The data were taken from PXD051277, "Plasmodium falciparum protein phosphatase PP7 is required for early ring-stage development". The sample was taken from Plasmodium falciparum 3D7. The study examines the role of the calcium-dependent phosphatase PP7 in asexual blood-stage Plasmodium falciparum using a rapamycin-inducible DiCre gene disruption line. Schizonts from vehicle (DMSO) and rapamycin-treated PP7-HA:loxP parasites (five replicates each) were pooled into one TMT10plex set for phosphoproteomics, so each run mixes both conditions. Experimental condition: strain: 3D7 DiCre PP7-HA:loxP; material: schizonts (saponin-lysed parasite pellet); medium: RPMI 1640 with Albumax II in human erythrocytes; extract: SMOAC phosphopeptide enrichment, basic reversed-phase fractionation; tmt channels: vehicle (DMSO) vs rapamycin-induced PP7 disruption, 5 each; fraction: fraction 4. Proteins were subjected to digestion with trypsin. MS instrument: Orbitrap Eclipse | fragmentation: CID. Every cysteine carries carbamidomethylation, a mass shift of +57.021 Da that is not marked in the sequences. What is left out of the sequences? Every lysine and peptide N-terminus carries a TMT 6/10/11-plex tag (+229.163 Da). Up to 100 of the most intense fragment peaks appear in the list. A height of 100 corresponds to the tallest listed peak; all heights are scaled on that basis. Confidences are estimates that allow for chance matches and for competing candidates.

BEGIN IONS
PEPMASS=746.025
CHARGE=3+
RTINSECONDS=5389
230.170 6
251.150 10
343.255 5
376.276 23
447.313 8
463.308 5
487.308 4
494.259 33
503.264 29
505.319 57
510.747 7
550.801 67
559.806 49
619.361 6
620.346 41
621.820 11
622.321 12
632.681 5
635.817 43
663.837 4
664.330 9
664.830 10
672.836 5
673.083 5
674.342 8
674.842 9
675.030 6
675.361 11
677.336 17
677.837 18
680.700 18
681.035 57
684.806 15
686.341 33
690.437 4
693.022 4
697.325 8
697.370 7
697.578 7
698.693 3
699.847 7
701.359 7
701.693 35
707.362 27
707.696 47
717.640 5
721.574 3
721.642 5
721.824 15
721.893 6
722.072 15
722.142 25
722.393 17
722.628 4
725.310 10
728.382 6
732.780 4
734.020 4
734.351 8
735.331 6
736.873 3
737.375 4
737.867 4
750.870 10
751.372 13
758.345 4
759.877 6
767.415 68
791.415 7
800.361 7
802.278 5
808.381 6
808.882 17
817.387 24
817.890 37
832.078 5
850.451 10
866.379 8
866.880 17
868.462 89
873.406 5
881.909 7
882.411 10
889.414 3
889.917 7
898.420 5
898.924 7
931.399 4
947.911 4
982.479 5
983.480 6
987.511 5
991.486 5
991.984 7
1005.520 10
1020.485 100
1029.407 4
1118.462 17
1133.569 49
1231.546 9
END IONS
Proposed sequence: ITYDS(+79.97)NDLHTFDEK
How sure: 99%
Theoretical neutral mass: 2235.0502 Da
Explained intensity: 61%
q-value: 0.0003
Protein match: Uncharacterized protein (PF3D7_1221300, Q8I5K0)
Protein's organism: Plasmodium falciparum
Order taken from the database: T2-D4, N6-D7
Ions assigned: y1 (376.276) | y2 (505.319) | y3 (620.346) | y4 (767.415) | y5 (868.462) | y6 (1005.520) | y6²⁺ (503.264) | y7²⁺ (559.806) | y9²⁺ (674.342) | b1 (343.255) | b4 (722.393) | b7 (1118.462) | b8 (1231.546) | b9²⁺ (684.806) | b10²⁺ (735.331) | b12²⁺ (866.379) | y2-H2O (487.308) | y5-H2O (850.451) | y6-H2O (987.511) | y6-H2O²⁺ (494.259) | y7-H2O²⁺ (550.801) | y13-H3PO4²⁺ (898.420) | b5-H3PO4 (791.415) | b7-H3PO4 (1020.485) | b8-H3PO4 (1133.569) | b9-H3PO4²⁺ (635.817) | b10-H3PO4²⁺ (686.341) | b11-H3PO4²⁺ (759.877) | b12-H3PO4²⁺ (817.387) | b13-H3PO4²⁺ (881.909) | internal LH (251.150) | intact tag (230.170) | y9²⁺ isotope (674.842) | b12-H3PO4²⁺ isotope (817.890) | b12²⁺ isotope (866.880) | b13-H3PO4²⁺ isotope (882.411) | y13-H3PO4²⁺ isotope (898.924)